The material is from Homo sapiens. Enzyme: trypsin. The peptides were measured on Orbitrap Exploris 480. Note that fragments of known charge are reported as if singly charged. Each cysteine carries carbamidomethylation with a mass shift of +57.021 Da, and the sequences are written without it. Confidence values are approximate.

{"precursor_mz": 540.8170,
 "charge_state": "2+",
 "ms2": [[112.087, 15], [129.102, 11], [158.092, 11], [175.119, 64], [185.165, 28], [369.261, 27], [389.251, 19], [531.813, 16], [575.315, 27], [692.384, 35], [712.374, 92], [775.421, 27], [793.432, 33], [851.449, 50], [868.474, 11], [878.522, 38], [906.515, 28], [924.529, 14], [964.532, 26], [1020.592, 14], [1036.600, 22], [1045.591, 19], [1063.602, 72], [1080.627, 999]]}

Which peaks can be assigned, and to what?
{"y1": 175.119, "y3": 389.251, "y5": 575.315, "y6": 712.374, "y7": 868.474, "b3": 369.261, "b6": 692.384, "b7": 793.432, "b8": 906.515, "y1-NH3": 158.092, "y7-NH3": 851.449, "y8-NH3": 964.532, "b7-H2O": 775.421, "a2": 185.165, "a8": 878.522, "precursor-H2O²⁺": 531.813, "precursor": 1080.627, "Imm-R-NH3": 112.087}

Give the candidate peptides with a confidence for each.
VIRHGETLR (prob. 99%)